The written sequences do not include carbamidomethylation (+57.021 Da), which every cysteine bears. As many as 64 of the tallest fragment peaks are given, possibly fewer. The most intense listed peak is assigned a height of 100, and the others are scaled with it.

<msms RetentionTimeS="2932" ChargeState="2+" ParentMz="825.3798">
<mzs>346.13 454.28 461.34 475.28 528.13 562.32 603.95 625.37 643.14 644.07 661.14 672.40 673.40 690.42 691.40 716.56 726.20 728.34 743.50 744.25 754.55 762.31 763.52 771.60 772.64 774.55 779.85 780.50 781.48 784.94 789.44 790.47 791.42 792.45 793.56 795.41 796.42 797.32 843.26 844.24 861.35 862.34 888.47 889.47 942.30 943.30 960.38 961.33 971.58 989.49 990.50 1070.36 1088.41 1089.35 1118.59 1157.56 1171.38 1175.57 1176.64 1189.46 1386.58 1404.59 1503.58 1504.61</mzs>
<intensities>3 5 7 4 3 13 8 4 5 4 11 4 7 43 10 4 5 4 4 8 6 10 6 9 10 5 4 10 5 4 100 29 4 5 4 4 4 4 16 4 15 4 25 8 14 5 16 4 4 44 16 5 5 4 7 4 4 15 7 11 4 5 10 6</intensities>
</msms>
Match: DDDEGETVVQTSQVK (0.99)
Precursor error: +1.4 ppm
Explained intensity: 80%
Precursor neutral mass: 1648.745 Da
Peptide ends: one end was not made by the enzyme
Order not shown by the fragments: S12-Q13
Explained peaks:
461.34  y4+
562.32  y5+
690.42  y6+
789.44  y7+
888.47  y8+
989.49  y9+
1118.59  y10+
1175.57  y11+
346.13  b3+
661.14  b6+
762.31  b7+
861.35  b8+
960.38  b9+
1088.41  b10+
1189.46  b11+
1404.59  b13+
1503.58  b14+
672.40  y6-H2O+
673.40  y6-NH3+
971.58  y9-H2O+
1157.56  y11-H2O+
643.14  b6-H2O+
744.25  b7-H2O+
843.26  b8-H2O+
942.30  b9-H2O+
1070.36  b10-H2O+
1171.38  b11-H2O+
1386.58  b13-H2O+
691.40  y6+ isotope
790.47  y7+ isotope
844.24  b8-H2O+ isotope
862.34  b8+ isotope
889.47  y8+ isotope
943.30  b9-H2O+ isotope
961.33  b9+ isotope
990.50  y9+ isotope
1089.35  b10+ isotope
1176.64  y11+ isotope
1504.61  b14+ isotope

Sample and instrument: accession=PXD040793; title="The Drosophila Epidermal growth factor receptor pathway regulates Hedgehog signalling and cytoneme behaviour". Sample from Drosophila melanogaster. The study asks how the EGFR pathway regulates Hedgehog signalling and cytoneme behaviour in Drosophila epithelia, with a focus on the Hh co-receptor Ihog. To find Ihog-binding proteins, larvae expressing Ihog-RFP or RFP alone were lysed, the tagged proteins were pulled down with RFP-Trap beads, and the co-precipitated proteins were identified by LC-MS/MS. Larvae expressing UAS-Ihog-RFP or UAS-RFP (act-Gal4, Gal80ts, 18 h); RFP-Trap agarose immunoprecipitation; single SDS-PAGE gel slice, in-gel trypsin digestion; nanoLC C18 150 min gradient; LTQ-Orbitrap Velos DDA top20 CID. Proteolytic enzyme: trypsin. Fragmentation by CID; spectra measured on LTQ Orbitrap Velos. The fragment scans are low resolution (about ±0.5 m/z).